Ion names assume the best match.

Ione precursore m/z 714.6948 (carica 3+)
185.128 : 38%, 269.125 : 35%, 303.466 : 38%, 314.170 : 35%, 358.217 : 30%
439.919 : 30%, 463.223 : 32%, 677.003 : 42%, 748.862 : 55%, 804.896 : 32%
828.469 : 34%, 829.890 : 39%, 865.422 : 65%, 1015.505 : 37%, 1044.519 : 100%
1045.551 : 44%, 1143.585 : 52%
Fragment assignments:
865.422 y15^2
677.003 y18^3
829.890 y14^2
185.128 b2
314.170 b3
Rank 1: IAEVAYHVNQDTDNIGARR (prob. 0.60)
Observed mass: 2141.063 Da

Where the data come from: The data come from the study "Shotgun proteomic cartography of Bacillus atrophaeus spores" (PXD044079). The sample comes from Bacillus atrophaeus ATCC 9372. Sample conditions: strain: ATCC 9372; material: spores; extract: SDS-PAGE single band, trypsin digest. Enzyme: trypsin. The mass spectrometer used for acquisition was Q Exactive HF.